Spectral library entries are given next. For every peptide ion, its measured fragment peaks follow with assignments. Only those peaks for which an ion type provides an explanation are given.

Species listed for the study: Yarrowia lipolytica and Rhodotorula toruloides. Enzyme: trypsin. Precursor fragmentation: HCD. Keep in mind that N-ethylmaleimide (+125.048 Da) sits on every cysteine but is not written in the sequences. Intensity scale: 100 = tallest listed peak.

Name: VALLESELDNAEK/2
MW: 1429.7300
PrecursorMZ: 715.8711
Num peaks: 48
129.10 1 y1-H2O
130.09 2 y1-NH3
143.12 12 a2
147.11 4 y1
157.13 2 internal-AL-CO
171.11 33 b2
185.13 3 internal-AL
199.18 13 internal-LL-CO
215.14 2 internal-LE-CO
227.18 10 internal-LL
243.13 5 internal-LE
258.15 2 y2-H2O
276.16 3 y2
284.20 49 b3
298.21 5 internal-ALL
330.17 1 y3-NH3
347.19 4 y3
356.22 4 internal-LLE
369.29 7 a4
397.28 9 b4
427.26 6 internal-ALLE
444.21 1 y4-NH3
461.24 10 y4
498.33 3 a5
526.32 5 b5
565.27 2 y10-H2O++
574.28 3 y10++
576.26 12 y5
595.34 1 b6-H2O
613.36 1 b6
621.81 3 y11-H2O++
630.82 6 y11++
689.35 18 y6
706.87 3 p-H2O++
742.40 2 b7
800.38 1 y7-H2O
818.39 15 y7
887.41 2 y8-H2O
905.42 68 y8
1016.45 14 y9-H2O
1017.44 3 y9-NH3
1034.46 100 y9
1129.53 2 y10-H2O
1130.52 2 y10-NH3
1147.54 59 y10
1155.58 1 b11
1260.63 23 y11
1331.66 8 y12
ID confidence: 99%

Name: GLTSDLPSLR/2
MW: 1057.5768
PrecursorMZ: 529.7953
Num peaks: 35
143.12 51 a2
161.09 6 internal-TS-CO
171.08 5 internal-TS-H2O
171.11 24 b2
175.12 5 y1
189.09 8 internal-TS
215.14 2 internal-LT
244.16 2 a3
254.15 4 b3-H2O
272.16 17 b3
286.10 8 internal-TSD-H2O
293.19 2 y5++
304.11 15 internal-TSD
316.15 1 internal-SDL
341.18 9 b4-H2O
359.19 1 b4
375.24 4 y3
417.20 4 internal-LTSD
435.74 18 y8-H2O++
444.74 10 y8++
455.26 3 y4-NH3
456.21 10 b5-H2O
472.29 100 y4
474.22 5 b5
492.28 4 y9-H2O++
520.79 53 p-H2O++
559.31 2 a6
569.29 8 b6-H2O
585.37 50 y5
587.30 4 b6
700.40 53 y6
769.42 4 y7-H2O
787.43 67 y7
870.47 4 y8-H2O
888.48 68 y8
ID confidence: 99%

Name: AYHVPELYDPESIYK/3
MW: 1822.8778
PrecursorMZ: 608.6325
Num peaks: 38
110.07 6 imm(H)
129.10 4 y1-H2O
136.07 60 imm(Y)
147.11 5 y1
199.11 3 internal-PE-CO
207.11 3 a2
227.10 7 internal-PE
237.13 3 internal-HV
251.10 3 internal-YD-CO
279.10 16 internal-YD
296.12 4 internal-PES-H2O
310.18 9 y2
314.13 5 internal-PES
340.19 3 internal-PEL
349.17 3 b6++
354.16 3 b3-H2O
368.70 47 y6++
372.17 28 b3
392.18 5 internal-LYD
400.20 3 internal-YHV
405.71 5 b7++
426.21 5 y7++
427.22 3 internal-PESI
443.24 7 a4
471.24 48 b4
510.29 11 y4
544.76 5 b9++
618.28 4 internal-PELYD
639.34 6 y5
697.33 30 b6
736.39 100 y6
782.42 4 a7
792.40 3 b7-H2O
810.41 48 b7
851.42 44 y7
973.48 8 b8
1014.48 20 y8
1088.51 12 b9
ID confidence: 99%

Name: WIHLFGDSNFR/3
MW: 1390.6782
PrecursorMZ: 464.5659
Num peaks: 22
110.07 19 imm(H)
120.08 87 imm(F)
159.09 41 imm(W)
175.12 26 y1
223.15 11 internal-IH-CO
251.15 45 internal-IH
272.17 11 a2
322.19 24 y2
364.23 16 internal-IHL
436.23 32 y3
437.23 41 b3
458.89 21 p-NH3+++
523.26 68 y4
537.76 10 y9-H2O++
546.76 29 y9++
550.32 9 b4
603.30 14 y10++
638.29 21 y5
677.30 11 y6-H2O
695.31 100 y6
842.38 45 y7
955.46 43 y8
ID confidence: 99%